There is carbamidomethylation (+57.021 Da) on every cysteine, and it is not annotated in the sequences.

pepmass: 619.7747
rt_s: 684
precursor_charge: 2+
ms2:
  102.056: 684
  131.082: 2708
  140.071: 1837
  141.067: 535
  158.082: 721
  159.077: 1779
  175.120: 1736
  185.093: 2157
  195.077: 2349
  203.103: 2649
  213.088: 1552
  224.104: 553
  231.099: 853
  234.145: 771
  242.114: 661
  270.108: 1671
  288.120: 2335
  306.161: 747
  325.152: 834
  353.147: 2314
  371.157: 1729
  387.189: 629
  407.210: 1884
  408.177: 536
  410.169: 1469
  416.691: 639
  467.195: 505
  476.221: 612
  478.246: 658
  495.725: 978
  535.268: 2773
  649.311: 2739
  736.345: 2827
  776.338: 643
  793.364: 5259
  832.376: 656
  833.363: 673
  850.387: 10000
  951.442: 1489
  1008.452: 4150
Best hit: ETGTGGSNGATMR, probability 0.99
Modified residues: none; Chemical formula: C46H79N17O21S; Calculated mass: 1237.5357 Da; Precursor mass error: -0.7 ppm; Species: Gibberella zeae; Order not shown by the fragments: E1-T2
Matched peaks:
| m/z | ion |
|---|---|
| 102.056 | a1 |
| 131.082 | internal TG-CO |
| 141.067 | internal TG-H2O |
| 159.077 | internal TG |
| 175.120 | y1 |
| 203.103 | a2 |
| 213.088 | b2-H2O |
| 231.099 | b2 |
| 270.108 | b3-H2O |
| 288.120 | b3 |
| 306.161 | y2 |
| 371.157 | b4-H2O |
| 407.210 | y3 |
| 416.691 | y9-H2O^2 |
| 476.221 | y10^2 |
| 478.246 | y4 |
| 495.725 | y11-H2O^2 |
| 535.268 | y5 |
| 649.311 | y6 |
| 736.345 | y7 |
| 776.338 | y8-NH3 |
| 793.364 | y8 |
| 832.376 | y9-H2O |
| 833.363 | y9-NH3 |
| 850.387 | y9 |
| 951.442 | y10 |
| 1008.452 | y11 |

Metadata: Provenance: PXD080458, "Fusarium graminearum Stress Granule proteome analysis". The sample was obtained from Fusarium graminearum. Recorded for this sample: extract: stress granule-enriched fraction. Cleavage enzyme: trypsin. The experiment used Q Exactive as its mass spectrometer.